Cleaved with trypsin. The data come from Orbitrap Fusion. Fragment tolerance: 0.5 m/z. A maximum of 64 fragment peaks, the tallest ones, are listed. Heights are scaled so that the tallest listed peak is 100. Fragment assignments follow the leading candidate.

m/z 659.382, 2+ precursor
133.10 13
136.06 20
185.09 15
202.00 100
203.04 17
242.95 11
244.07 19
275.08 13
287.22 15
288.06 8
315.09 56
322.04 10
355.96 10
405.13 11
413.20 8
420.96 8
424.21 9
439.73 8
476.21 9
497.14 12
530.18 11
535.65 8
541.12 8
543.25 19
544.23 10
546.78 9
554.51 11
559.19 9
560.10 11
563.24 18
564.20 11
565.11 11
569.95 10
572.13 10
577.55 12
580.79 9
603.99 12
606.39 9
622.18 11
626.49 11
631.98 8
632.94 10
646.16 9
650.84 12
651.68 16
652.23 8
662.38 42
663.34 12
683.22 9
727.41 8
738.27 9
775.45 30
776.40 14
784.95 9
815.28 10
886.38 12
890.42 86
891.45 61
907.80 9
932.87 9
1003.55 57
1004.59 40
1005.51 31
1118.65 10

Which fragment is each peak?
322.04 [y2], 563.24 [y4], 662.38 [y5], 775.45 [y6], 890.42 [y7], 1003.55 [y8], 202.00 [b2], 315.09 [b3], 543.25 [b5], 185.09 [b2-17], 738.27 [b7-17], 727.41 [a7], 663.34 [y5 M+1], 776.40 [y6 M+1], 891.45 [y7 M+1], 1004.59 [y8 M+1]

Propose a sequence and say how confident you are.
SNILDIVQIFR (0.99)

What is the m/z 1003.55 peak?
It is y8 at m/z 1003.55: the last 8 residues (LDIVQIFR), charge 1+.

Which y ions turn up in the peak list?
y2, y4, y5, y6, y7 and y8.

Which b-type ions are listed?
b2, b3 and b5.